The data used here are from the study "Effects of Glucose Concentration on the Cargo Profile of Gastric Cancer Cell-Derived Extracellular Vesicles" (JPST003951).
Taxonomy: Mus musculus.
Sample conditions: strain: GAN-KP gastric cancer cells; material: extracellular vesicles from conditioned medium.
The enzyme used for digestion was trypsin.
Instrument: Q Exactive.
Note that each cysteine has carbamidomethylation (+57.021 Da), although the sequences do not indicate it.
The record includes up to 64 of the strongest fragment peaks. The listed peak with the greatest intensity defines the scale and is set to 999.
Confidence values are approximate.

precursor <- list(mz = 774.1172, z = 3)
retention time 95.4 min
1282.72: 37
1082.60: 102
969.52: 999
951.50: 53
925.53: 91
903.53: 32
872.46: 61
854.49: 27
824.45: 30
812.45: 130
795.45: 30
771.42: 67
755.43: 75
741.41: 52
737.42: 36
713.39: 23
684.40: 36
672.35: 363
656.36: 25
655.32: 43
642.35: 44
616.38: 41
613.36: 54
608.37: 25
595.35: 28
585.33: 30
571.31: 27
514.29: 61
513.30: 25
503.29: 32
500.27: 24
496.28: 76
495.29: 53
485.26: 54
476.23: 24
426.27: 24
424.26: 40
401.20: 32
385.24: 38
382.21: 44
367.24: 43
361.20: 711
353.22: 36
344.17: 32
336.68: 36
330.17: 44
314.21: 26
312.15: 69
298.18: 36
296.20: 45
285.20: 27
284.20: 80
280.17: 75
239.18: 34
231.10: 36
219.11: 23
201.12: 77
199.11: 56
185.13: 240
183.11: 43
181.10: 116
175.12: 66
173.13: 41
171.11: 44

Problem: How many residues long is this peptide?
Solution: The peptide has 22 residues.

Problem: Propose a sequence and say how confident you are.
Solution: ALVTEVAAGLLSLLPTVPVDWR
Estimated probability: 0.99

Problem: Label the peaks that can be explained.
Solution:
m/z 171.11: internal VA
m/z 173.13: internal VT-CO
m/z 175.12: y1
m/z 181.10: internal PT-H2O
m/z 183.11: internal VT-H2O
m/z 185.13: b2
m/z 199.11: internal PT
m/z 201.12: internal VT
m/z 231.10: internal TE
m/z 280.17: internal PTV-H2O
m/z 284.20: b3
m/z 296.20: internal VPV
m/z 298.18: internal PTV
m/z 312.15: internal PVD
m/z 314.21: internal LVT
m/z 330.17: internal VTE
m/z 336.68: y5++
m/z 344.17: y2-NH3
m/z 361.20: y2
m/z 367.24: b4-H2O
m/z 385.24: b4
m/z 401.20: internal TEVA
m/z 476.23: y3
m/z 485.26: y8++
m/z 496.28: b5-H2O
m/z 514.29: b5
m/z 595.35: b6-H2O
m/z 613.36: b6
m/z 655.32: y5-NH3
m/z 672.35: y5
m/z 684.40: b7
m/z 737.42: b8-H2O
m/z 755.43: b8
m/z 771.42: y6
m/z 812.45: b9
m/z 854.49: y16++
m/z 872.46: y7
m/z 925.53: b10
m/z 951.50: y8-H2O
m/z 969.52: y8
m/z 1082.60: y9
m/z 1282.72: y11

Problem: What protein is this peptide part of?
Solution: Wolframin (Wfs1, P56695), residues 460 to 481.

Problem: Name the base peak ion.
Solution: The signal at m/z 969.52 corresponds to y8, namely the last 8 residues (PTVPVDWR), charge 1+.